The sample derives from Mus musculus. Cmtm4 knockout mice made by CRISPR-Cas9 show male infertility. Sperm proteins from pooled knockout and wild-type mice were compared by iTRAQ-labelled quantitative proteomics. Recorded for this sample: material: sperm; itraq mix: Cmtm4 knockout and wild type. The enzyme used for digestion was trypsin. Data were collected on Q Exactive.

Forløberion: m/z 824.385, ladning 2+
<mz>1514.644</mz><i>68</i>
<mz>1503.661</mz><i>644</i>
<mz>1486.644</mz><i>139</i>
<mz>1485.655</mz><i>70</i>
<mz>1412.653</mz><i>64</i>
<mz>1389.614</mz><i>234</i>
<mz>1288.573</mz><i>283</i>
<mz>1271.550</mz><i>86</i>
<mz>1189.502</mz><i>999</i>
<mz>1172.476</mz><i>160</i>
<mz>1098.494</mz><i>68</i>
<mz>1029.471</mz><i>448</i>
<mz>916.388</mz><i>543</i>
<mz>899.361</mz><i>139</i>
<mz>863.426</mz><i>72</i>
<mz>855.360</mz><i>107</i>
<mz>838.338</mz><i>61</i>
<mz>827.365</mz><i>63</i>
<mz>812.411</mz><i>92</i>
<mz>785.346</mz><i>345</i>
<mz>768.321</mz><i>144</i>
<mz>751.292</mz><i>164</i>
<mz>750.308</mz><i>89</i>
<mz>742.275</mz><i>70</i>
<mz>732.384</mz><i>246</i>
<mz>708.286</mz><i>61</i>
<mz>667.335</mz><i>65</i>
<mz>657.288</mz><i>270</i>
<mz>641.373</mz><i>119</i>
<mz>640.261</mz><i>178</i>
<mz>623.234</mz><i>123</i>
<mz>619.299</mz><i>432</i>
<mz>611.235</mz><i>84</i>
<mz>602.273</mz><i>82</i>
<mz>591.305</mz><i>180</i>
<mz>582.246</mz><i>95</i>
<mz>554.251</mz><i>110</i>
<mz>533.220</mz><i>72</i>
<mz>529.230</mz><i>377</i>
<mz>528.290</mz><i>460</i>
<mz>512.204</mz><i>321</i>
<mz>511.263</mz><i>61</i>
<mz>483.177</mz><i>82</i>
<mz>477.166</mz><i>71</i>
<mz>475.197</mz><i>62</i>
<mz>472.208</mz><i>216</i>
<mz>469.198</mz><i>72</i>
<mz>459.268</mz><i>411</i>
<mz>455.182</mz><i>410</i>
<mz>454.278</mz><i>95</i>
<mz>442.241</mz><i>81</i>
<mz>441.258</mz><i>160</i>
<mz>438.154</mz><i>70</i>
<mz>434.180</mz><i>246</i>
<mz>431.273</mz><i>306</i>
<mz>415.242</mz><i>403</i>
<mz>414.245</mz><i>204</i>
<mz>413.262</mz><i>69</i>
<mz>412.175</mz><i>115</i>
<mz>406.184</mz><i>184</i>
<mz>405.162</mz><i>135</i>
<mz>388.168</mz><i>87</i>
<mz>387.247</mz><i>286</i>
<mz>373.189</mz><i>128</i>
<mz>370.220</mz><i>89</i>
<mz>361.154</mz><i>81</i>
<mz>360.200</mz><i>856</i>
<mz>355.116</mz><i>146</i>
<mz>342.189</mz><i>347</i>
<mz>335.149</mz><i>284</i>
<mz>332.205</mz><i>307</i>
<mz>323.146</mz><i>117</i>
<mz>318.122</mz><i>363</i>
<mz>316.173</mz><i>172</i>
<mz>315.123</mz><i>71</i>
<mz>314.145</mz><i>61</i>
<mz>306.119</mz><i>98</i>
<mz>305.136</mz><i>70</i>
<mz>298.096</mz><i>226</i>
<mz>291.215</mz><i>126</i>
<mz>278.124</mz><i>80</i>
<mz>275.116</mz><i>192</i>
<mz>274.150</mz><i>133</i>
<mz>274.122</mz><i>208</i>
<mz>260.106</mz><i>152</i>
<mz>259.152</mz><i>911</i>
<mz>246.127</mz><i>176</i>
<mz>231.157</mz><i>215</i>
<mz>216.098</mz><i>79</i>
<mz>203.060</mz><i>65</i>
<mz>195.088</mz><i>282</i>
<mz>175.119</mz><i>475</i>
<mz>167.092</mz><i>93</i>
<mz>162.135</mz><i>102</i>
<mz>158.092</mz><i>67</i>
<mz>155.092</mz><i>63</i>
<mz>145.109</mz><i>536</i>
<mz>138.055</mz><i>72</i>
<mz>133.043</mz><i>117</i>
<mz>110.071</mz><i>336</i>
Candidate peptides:
  (itraq4)-NTVC(cam)LMQQGHC(cam)R (prob. 99%)
PTMs: an iTRAQ 4-plex tag on the N-terminus, carbamidomethylation on C4 and carbamidomethylation on C11 | Elemental formula: C62[13C]3H110N23[15N]O20S3 | Calculated monoisotopic mass: 1646.7561 Da | Bonds covered: 11 of 11 | Measured neutral mass: 1646.755 Da | Residues whose order the peaks leave open: none
Fragment matches: 110.071 -> immonium H | 133.043 -> immonium C(cam) | 145.109 -> tag ion | 158.092 -> y1-NH3 | 167.092 -> GH-CO internal | 175.119 -> y1 | 195.088 -> GH internal | 231.157 -> a1 | 246.127 -> C(cam)L-CO internal | 259.152 -> b1 | 260.106 -> VC(cam) internal | 274.122 -> C(cam)L internal | 298.096 -> HC(cam) internal | 314.145 -> QQG internal | 318.122 -> y2-NH3 | 323.146 -> QGH internal | 332.205 -> a2 | 335.149 -> y2 | 342.189 -> b2-H2O | 355.116 -> GHC(cam) internal | 360.200 -> b2 | 361.154 -> TVC(cam) internal | 373.189 -> VC(cam)L internal | 388.168 -> MQQ internal | 405.162 -> C(cam)LM internal | 431.273 -> a3 | 441.258 -> b3-H2O | 442.241 -> b3-NH3 | 455.182 -> y3-NH3 | 459.268 -> b3 | 472.208 -> y3 | 483.177 -> QGHC(cam) internal | 512.204 -> y4-NH3 | 529.230 -> y4 | 533.220 -> C(cam)LMQ internal | 591.305 -> a4 | 602.273 -> b4-NH3 | 619.299 -> b4 | 640.261 -> y5-NH3 | 657.288 -> y5 | 732.384 -> b5 | 768.321 -> y6-NH3 | 785.346 -> y6 | 863.426 -> b6 | 899.361 -> y7-NH3 | 916.388 -> y7 | 1029.471 -> y8 | 1172.476 -> y9-NH3 | 1189.502 -> y9 | 1271.550 -> y10-NH3 | 1288.573 -> y10 | 1389.614 -> y11